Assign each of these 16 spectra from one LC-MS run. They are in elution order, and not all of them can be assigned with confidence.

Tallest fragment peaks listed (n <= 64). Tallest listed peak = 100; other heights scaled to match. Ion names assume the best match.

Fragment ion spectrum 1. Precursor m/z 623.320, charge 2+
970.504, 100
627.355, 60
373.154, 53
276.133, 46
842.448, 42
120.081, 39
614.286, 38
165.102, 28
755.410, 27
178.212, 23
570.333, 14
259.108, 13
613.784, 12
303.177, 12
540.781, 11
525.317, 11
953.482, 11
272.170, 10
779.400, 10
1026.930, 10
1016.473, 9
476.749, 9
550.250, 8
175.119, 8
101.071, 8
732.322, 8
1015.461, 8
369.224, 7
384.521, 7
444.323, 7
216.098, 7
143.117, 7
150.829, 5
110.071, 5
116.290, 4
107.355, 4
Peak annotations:
y9 970.50
y6 627.36
b2 276.13
y8 842.45
imm F 120.08
y7 755.41
y5 570.33
b2-17 259.11
y2 303.18
y10-18(2+) 540.78
y9-17 953.48
y9-18(2+) 476.75
y1 175.12
imm Q 101.07
internal-QS 216.10
Hits:
1. FQQSQGPAVQR (confident)
PTMs: none
Monoisotopic mass: 1244.6262 Da
Intensity explained: 60%
Cleavages seen: 7 of 10

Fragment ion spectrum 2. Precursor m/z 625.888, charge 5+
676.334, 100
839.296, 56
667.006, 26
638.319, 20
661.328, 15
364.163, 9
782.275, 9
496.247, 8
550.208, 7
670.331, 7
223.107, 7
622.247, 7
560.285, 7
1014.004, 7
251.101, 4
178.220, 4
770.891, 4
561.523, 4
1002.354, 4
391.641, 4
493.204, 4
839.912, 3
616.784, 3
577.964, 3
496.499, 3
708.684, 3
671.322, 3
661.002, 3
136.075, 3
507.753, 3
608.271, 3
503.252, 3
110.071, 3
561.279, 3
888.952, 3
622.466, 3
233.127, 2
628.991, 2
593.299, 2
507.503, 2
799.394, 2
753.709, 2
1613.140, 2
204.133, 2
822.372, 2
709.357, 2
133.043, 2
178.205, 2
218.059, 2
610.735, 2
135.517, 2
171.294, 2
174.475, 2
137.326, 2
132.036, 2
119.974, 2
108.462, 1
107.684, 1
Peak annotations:
b18(3+) 676.33
y7 839.30
b17(3+) 638.32
y3 364.16
y6 782.28
y9(2+) 550.21
a2 223.11
y5 622.25
b18(2+) 1014.00
b2 251.10
y8 1002.35
y6(2+) 391.64
y4 493.20
b19(3+) 708.68
imm Y 136.08
imm H 110.07
y2 204.13
y21(3+) 822.37
imm C(cam) 133.04
internal-GC(cam) 218.06
Hits:
1. SYVHSSLHRHIISHSGNNPYGC(cam)EEC(cam)GK (probable)
PTMs: carbamidomethylation on C22 and carbamidomethylation on C25
Monoisotopic mass: 3124.3992 Da
Intensity explained: 64%
Cleavages seen: 11 of 26

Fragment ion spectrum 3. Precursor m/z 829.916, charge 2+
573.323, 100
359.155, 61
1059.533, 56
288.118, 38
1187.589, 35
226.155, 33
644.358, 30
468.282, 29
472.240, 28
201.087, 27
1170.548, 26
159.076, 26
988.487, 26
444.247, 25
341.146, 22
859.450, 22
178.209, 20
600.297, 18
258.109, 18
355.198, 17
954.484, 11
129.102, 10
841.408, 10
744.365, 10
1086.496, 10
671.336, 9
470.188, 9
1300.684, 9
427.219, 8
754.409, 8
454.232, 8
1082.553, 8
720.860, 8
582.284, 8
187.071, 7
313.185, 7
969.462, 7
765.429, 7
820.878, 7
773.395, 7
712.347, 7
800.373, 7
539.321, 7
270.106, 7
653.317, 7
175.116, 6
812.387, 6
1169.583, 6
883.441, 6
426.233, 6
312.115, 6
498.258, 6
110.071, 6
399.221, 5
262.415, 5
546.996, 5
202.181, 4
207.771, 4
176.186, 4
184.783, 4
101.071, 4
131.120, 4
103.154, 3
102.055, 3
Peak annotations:
y5 573.32
b4 359.16
y10 1059.53
b3 288.12
y11 1187.59
internal-PK 226.16
y6 644.36
internal-PKEL 468.28
b5 472.24
internal-EA 201.09
y11-17 1170.55
b2 159.08
y9 988.49
a5 444.25
b4-18 341.15
y8 859.45
b6 600.30
internal-GEA 258.11
internal-PKE 355.20
b11 1086.50
b7 671.34
y12 1300.68
y7-18 754.41
b5-18 454.23
b14(2+) 720.86
b6-18 582.28
internal-GE 187.07
internal-ALQ 313.19
b8 800.37
b3-18 270.11
b7-18 653.32
y11-18 1169.58
internal-APKE 426.23
imm Q 101.07
imm E 102.06
Hits:
1. TGEALQAESQAPKELS (confident)
PTMs: none
Monoisotopic mass: 1657.8159 Da
Intensity explained: 79%
Cleavages seen: 10 of 15

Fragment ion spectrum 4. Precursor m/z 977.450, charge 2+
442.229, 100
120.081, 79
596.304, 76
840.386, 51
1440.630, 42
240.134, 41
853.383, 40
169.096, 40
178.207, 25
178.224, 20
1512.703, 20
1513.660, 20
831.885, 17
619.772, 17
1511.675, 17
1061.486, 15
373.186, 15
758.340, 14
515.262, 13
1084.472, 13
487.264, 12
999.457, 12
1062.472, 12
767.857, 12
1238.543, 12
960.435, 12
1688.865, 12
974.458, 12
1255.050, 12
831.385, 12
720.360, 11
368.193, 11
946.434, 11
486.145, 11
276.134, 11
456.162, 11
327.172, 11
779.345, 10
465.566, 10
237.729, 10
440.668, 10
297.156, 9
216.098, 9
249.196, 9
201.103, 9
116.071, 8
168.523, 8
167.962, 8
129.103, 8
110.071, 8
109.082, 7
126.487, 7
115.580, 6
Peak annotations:
y5 442.23
imm F 120.08
y7 596.30
internal-PAA 240.13
y9 853.38
internal-PA 169.10
y11 1061.49
b4 373.19
b6 515.26
b11-17 1084.47
a6 487.26
y11 iso1 1062.47
b10-18 946.43
b3 276.13
y4-18 327.17
internal-SQ 216.10
imm H 110.07
Hits:
1. AGFPAASQYAHPC(cam)PGPPTAG (probable)
PTMs: carbamidomethylation on C13
Monoisotopic mass: 1952.8839 Da
Intensity explained: 50%
Cleavages seen: 7 of 19

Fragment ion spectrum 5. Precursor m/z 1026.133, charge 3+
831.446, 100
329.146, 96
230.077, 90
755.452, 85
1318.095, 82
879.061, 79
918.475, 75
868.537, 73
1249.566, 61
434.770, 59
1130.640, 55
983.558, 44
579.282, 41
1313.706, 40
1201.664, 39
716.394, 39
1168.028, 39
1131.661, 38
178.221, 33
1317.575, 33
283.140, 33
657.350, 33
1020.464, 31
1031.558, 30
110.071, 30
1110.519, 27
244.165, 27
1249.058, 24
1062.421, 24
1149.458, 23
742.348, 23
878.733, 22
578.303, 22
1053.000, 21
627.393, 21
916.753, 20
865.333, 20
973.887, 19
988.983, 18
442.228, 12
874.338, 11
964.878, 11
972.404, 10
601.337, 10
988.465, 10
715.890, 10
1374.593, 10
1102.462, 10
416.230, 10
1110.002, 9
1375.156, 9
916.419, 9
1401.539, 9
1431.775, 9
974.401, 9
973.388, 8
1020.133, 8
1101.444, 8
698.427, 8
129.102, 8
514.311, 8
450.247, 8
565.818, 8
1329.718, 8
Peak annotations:
b3 329.15
b2 230.08
y7 755.45
y24(2+) 1318.10
y8 868.54
y23(2+) 1249.57
y8(2+) 434.77
y10 1130.64
y9 983.56
b5 579.28
y12-17 1313.71
y11 1201.66
y13(2+) 716.39
y22(2+) 1168.03
y10 iso1 1131.66
y12-17(2+) 657.35
parent-17(3+) 1020.46
imm H 110.07
y21(2+) 1110.52
y2 244.17
b6 742.35
y20(2+) 1053.00
y5 627.39
y25(3+) 916.75
b16-17(2+) 865.33
b18(2+) 973.89
y19(2+) iso1 988.98
b4 442.23
b18-18(2+) 964.88
b8 972.40
y11(2+) 601.34
y19(2+) 988.47
y25(2+) 1374.59
b9 iso1 1102.46
b13 1401.54
y13 1431.78
b18(2+) iso1 974.40
parent-18(3+) 1020.13
b9 1101.44
y6 698.43
y1-18 129.10
y4 514.31
y10(2+) 565.82
Hits:
1. DNVIHYDDEGGGEEDTQ(deam)AFDIGALRNPK (likely)

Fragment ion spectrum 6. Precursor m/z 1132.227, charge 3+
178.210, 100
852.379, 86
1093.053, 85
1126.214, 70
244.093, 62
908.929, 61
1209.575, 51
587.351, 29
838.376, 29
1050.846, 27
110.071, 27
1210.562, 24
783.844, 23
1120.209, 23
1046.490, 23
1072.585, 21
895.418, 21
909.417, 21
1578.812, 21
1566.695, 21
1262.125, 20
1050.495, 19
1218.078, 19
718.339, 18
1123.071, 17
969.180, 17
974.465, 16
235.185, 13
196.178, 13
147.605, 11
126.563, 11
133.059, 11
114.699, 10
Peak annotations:
b15(2+) 852.38
y18(2+) 1093.05
parent-17(3+) 1126.21
b2 244.09
b16(2+) 908.93
b11 1209.58
y5 587.35
y27(3+) 1050.85
imm H 110.07
b11 iso1 1210.56
b14(2+) 783.84
b18(2+) 1046.49
y9 1072.59
b16(2+) iso1 909.42
b14 1566.70
b13(2+) 718.34
Hits:
1. DQLGSSFHSHLPEMHIFQTEEKIDNQVVK selected as M+1 (probable)
PTMs: none
Monoisotopic mass: 3392.6459 Da
Intensity explained: 64%
Cleavages seen: 9 of 28

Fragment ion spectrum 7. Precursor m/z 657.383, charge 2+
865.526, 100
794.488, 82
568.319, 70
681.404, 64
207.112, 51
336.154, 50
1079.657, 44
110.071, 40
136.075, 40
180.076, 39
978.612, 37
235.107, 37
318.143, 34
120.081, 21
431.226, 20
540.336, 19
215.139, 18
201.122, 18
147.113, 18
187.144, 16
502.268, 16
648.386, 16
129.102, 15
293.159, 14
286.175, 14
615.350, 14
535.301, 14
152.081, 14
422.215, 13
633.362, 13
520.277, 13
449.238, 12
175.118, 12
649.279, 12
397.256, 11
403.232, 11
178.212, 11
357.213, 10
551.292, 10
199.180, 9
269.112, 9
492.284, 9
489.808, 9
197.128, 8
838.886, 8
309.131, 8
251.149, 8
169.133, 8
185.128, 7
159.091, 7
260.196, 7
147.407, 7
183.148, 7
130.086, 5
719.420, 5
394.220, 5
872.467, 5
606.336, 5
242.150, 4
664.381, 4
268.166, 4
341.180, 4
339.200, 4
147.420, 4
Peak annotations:
y8 865.53
y7 794.49
y5 568.32
y6 681.40
a2 207.11
b3 336.15
y10 1079.66
imm H 110.07
imm Y 136.08
y9 978.61
b2 235.11
b3-18 318.14
b4-18 431.23
y10(2+) 540.34
internal-TL 215.14
y1 147.11
internal-TL-28 187.14
b5-18 502.27
parent-18(2+) 648.39
y1-18 129.10
internal-TLA 286.18
b6-18 615.35
internal-LGNH 422.22
b6 633.36
b5 520.28
b4 449.24
y3 397.26
y5-17 551.29
a5 492.28
y9(2+) 489.81
internal-TL-18 197.13
internal-GNH 309.13
internal-HL 251.15
internal-LA 185.13
y2 260.20
y1-17 130.09
y6-17 664.38
internal-TLA-18 268.17
Hits:
1. AYTLALLGNHLK (confident)
PTMs: none
Monoisotopic mass: 1312.7503 Da
Intensity explained: 78%
Cleavages seen: 9 of 11

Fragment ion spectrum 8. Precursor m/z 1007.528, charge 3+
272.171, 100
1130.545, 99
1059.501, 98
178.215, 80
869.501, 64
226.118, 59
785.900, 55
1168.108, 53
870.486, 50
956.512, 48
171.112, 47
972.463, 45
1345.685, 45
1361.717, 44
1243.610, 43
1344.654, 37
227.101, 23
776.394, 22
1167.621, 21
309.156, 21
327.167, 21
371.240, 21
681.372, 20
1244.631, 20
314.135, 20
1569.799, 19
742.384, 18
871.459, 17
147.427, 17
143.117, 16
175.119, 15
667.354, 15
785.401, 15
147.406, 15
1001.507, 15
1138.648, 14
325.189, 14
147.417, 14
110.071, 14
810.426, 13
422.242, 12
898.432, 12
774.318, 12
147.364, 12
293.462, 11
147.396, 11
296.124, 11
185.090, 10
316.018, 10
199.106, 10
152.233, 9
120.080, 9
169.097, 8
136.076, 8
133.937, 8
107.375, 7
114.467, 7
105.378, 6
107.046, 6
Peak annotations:
y2 272.17
y10 1130.55
y9 1059.50
internal-PQ 226.12
b2 171.11
y8 972.46
y11 1243.61
y12 1344.65
internal-PE 227.10
y14-18(2+) 776.39
internal-PQT-18 309.16
internal-PQT 327.17
y3 371.24
y11 iso1 1244.63
internal-SPE 314.14
y14 1569.80
y6 742.38
y7 871.46
a2 143.12
y1 175.12
y14(2+) 785.40
parent-18(3+) 1001.51
b11 1138.65
internal-PLN 325.19
y16(2+) 898.43
internal-SPE-18 296.12
internal-SP 185.09
internal-PE-28 199.11
Hits:
1. AVVPLNKMTAISPEPQTLASTEQNEVPR (confident)
PTMs: none
Monoisotopic mass: 3019.5648 Da
Intensity explained: 55%
Cleavages seen: 14 of 27

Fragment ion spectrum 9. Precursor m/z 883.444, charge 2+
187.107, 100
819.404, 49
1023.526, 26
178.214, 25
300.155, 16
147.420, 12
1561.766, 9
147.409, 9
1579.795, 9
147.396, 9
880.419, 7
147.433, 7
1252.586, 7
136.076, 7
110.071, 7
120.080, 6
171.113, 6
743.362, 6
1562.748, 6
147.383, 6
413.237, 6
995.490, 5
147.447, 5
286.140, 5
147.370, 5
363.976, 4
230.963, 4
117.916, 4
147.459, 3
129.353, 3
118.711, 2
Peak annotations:
y2 187.11
b9 1023.53
b3 300.16
b15-18 1561.77
b15 1579.80
y9 880.42
y12 1252.59
imm H 110.07
b2 171.11
y8 743.36
b15-17 1562.75
b4 413.24
internal-VAD 286.14
Hits:
1. LGELTMQLHPVADSSPA (probable)
PTMs: none
Monoisotopic mass: 1764.8716 Da
Intensity explained: 56%
Cleavages seen: 7 of 16

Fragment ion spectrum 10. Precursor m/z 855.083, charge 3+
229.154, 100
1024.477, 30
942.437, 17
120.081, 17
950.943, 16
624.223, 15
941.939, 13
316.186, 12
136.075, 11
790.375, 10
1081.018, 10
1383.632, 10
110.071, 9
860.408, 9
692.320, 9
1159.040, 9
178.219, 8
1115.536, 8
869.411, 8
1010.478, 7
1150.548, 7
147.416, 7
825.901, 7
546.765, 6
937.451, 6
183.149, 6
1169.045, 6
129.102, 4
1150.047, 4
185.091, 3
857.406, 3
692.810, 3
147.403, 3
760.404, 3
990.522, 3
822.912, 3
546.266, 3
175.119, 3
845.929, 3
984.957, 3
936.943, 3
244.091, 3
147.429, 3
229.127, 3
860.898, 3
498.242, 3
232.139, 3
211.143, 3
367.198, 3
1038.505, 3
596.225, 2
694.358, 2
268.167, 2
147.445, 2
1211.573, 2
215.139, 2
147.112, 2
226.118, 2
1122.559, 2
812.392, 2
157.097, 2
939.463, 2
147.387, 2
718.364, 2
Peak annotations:
y2 229.15
b20(2+) 1024.48
b19-17(2+) 942.44
imm F 120.08
b19(2+) 950.94
b6 624.22
b19-18(2+) 941.94
y3 316.19
imm Y 136.08
b16(2+) 790.38
b21(2+) 1081.02
b14 1383.63
imm H 110.07
b18-18(2+) 860.41
b14(2+) 692.32
b23-18(2+) 1159.04
b22-18(2+) 1115.54
b18(2+) 869.41
b17(2+) 825.90
internal-GV-28 129.10
internal-SP 185.09
b18-17(2+) 860.90
y2-18 211.14
a6 596.23
internal-PVA 268.17
internal-GV 157.10
Hits:
1. GDGPC(cam)HPAAGVNIHPVASYFLSSPL (probable)
PTMs: carbamidomethylation on C5
Monoisotopic mass: 2562.2325 Da
Intensity explained: 71%
Cleavages seen: 10 of 24

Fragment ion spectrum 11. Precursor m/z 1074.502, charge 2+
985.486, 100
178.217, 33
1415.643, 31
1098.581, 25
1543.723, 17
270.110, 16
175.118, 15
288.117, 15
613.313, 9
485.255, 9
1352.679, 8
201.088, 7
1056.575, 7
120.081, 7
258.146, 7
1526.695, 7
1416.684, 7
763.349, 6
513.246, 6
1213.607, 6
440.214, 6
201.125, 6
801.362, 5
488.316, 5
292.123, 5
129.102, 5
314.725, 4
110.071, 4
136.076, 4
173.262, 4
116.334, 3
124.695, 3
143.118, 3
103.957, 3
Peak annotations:
y7 985.49
y11 1415.64
y8 1098.58
y12 1543.72
b3-18 270.11
y1 175.12
b3 288.12
y4 613.31
y3 485.26
b2 201.09
imm F 120.08
internal-SLG 258.15
y12-17 1526.70
y12-18(2+) 763.35
y9 1213.61
b5-18 440.21
internal-SL 201.13
imm Y 136.08
Hits:
1. AESLGFQSDDLPQFQYFR (confident)
PTMs: none
Monoisotopic mass: 2146.9960 Da
Intensity explained: 74%
Cleavages seen: 10 of 17

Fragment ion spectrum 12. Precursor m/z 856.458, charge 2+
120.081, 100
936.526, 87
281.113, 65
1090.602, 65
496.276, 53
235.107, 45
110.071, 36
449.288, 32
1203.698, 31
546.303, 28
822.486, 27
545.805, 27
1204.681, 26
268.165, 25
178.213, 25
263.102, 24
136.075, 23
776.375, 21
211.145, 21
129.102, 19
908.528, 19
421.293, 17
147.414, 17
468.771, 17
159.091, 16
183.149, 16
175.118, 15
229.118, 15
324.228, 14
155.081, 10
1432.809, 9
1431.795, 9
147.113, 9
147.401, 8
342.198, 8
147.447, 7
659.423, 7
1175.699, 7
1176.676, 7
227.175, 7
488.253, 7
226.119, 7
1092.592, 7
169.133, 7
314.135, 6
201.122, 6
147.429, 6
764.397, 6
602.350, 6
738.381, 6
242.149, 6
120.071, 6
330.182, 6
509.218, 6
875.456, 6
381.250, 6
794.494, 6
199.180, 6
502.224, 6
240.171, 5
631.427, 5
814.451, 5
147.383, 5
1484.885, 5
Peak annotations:
imm F 120.08
b8 936.53
y2 281.11
b10 1090.60
internal-PGILD 496.28
imm H 110.07
b4 449.29
b11 1203.70
b10(2+) iso1 546.30
b7 822.49
b10(2+) 545.81
b11 iso1 1204.68
internal-PGI 268.17
y2-18 263.10
imm Y 136.08
y7 776.38
internal-PL 211.15
a8 908.53
a4 421.29
b8(2+) 468.77
internal-PL-28 183.15
internal-LD 229.12
internal-PG 155.08
b13 iso1 1432.81
b13 1431.80
internal-ILD 342.20
b6 659.42
a11 1175.70
internal-IL 227.18
internal-PLYN 488.25
internal-LD-28 201.12
b11(2+) 602.35
y4 509.22
internal-PGIL 381.25
a7 794.49
internal-IL-28 199.18
a6 631.43
Hits:
1. VVLHPLYNPGILDFD (confident)
PTMs: none
Monoisotopic mass: 1710.8981 Da
Intensity explained: 76%
Cleavages seen: 7 of 14

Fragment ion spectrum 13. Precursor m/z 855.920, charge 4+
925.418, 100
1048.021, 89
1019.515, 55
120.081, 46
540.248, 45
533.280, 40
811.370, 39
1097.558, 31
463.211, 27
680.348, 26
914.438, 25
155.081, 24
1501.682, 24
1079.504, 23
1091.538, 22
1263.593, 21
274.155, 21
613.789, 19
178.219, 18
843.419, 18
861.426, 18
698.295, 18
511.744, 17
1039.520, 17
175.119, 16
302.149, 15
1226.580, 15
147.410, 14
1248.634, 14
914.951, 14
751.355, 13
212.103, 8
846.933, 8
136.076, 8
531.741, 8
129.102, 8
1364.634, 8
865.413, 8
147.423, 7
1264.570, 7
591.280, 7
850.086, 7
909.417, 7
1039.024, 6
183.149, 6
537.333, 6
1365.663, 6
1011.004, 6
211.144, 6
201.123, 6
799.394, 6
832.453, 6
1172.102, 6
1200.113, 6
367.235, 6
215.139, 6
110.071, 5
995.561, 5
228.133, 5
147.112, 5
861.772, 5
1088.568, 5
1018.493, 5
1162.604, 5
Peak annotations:
b8 925.42
y18(2+) 1048.02
y17(2+) 1019.52
imm F 120.08
b10(2+) 540.25
y4 533.28
b7 811.37
y19(2+) 1097.56
b8(2+) 463.21
y5 680.35
y15(2+) 914.44
internal-PG 155.08
y12 1501.68
b10 1079.50
y8 1091.54
y10 1263.59
b11(2+) 613.79
y6 843.42
b8-64 861.43
b6 698.30
b9(2+) 511.74
y18-17(2+) 1039.52
y1 175.12
internal-PGF 302.15
b11 1226.58
y15(2+) iso1 914.95
y12(2+) 751.36
internal-NP 212.10
imm Y 136.08
b10-17(2+) 531.74
y11 1364.63
y18-18(2+) 1039.02
internal-PL-28 183.15
internal-PLVNI 537.33
b13-17 1365.66
y17-17(2+) 1011.00
internal-PL 211.14
y13-17(2+) 799.39
internal-VGPL 367.24
imm H 110.07
internal-NL 228.13
y19-18(2+) 1088.57
y20-17(2+) 1162.60
Hits:
1. M(ox)GEHNLLNPGFVGPLVNIHTGDTFYFPNFR selected as M+1 (probable)
PTMs: oxidation on M1
Monoisotopic mass: 3418.6557 Da
Intensity explained: 84%
Cleavages seen: 17 of 29

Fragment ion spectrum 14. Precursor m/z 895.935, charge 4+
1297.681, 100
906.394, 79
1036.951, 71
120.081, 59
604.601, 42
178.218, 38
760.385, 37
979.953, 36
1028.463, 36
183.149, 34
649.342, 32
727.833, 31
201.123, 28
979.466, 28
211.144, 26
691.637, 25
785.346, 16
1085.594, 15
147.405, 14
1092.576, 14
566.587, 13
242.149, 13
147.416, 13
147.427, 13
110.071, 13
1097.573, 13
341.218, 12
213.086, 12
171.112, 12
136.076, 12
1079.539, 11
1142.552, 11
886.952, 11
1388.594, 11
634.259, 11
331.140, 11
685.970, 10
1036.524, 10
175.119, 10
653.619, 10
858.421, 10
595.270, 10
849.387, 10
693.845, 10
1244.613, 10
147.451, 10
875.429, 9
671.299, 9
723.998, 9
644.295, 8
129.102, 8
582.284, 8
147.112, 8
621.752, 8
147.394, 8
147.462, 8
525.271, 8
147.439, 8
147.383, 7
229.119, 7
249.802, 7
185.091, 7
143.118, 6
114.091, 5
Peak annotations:
y10 1297.68
b15(2+) 906.39
b17(2+) 1036.95
imm F 120.08
b15(3+) 604.60
internal-PL-28 183.15
y10(2+) 649.34
b12(2+) 727.83
internal-LS 201.12
internal-PL 211.14
b17(3+) 691.64
b13(2+) 785.35
y8 1085.59
b14(3+) 566.59
imm H 110.07
internal-PD 213.09
imm Y 136.08
b5 634.26
b8(3+) 331.14
b16(3+) 653.62
y1-18 129.10
y1 147.11
b10(2+) 621.75
internal-PD-28 185.09
Hits:
1. HSFFDHGYNHLVDQNFNPLPDYWLSLLYK selected as M+1 (probable)
PTMs: none
Monoisotopic mass: 3578.7048 Da
Intensity explained: 56%
Cleavages seen: 12 of 28

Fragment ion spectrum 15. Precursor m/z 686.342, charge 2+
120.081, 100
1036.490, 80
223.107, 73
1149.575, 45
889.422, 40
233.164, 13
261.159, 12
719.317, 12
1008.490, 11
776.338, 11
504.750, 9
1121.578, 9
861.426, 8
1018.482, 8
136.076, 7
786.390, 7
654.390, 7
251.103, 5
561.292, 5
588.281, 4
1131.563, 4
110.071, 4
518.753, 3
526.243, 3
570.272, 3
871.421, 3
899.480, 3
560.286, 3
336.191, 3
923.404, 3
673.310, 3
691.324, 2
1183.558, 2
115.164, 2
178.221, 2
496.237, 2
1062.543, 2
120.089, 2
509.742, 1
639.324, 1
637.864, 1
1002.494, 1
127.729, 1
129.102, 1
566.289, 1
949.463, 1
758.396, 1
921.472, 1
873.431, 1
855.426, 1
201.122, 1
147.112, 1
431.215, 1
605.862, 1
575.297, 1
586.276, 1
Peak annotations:
imm F 120.08
b9 1036.49
y2 223.11
b10 1149.58
b8 889.42
internal-LF-28 233.16
internal-LF 261.16
b6 719.32
y9 1008.49
b7 776.34
y9(2+) 504.75
y10 1121.58
a8 861.43
b9-18 1018.48
imm Y 136.08
b2 251.10
y10(2+) 561.29
b5 588.28
b10-18 1131.56
imm H 110.07
b9(2+) 518.75
b5-18 570.27
a5 560.29
y3 336.19
a6 691.32
b9-18(2+) 509.74
b10-18(2+) 566.29
y8 921.47
internal-LS 201.12
Hits:
1. SYLSHMGLFLFG (confident)
PTMs: none
Monoisotopic mass: 1370.6693 Da
Intensity explained: 89%
Cleavages seen: 9 of 11

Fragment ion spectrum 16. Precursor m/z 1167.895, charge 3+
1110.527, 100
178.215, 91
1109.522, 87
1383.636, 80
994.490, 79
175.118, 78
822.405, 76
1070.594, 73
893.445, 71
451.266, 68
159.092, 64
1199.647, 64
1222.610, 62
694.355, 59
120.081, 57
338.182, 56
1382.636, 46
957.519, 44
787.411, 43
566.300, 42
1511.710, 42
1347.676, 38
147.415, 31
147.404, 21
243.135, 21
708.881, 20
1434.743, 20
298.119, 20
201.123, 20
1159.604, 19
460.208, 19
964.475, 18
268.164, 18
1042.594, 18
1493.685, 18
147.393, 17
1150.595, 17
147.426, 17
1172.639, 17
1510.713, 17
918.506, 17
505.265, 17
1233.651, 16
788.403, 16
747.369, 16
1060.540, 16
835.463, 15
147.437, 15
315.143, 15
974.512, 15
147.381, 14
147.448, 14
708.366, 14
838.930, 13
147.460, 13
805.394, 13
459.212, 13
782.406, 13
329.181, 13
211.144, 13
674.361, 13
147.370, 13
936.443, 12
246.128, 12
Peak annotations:
y9 iso1 1110.53
y9 1109.52
y11 iso1 1383.64
y8 994.49
y1 175.12
y6 822.41
b10 1070.59
y7 893.45
y3 451.27
imm W 159.09
b11 1199.65
y10 1222.61
y5 694.36
imm F 120.08
y2 338.18
y11 1382.64
b9 957.52
b7 787.41
y4 566.30
y12 iso1 1511.71
internal-IE 243.14
internal-SL 201.12
b3 268.16
a10 1042.59
y12-17 1493.69
y12 1510.71
b7 iso1 788.40
internal-WQ 315.14
b13-18(2+) 708.37
y6-17 805.39
internal-SLEE 459.21
internal-PL 211.14
Hits:
1. GPLTFRDVAIEFSLEEWQC(cam)LDTAQQDLYR selected as M+1 (unlikely)
2. GPLTFRDVAIEFSLEEWQ(deam)C(cam)LDTAQQDLYR (unlikely)

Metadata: The peptide ions were fragmented by HCD; the mass spectrometer was Orbitrap Fusion ETD. The sample consists of synthetic peptides.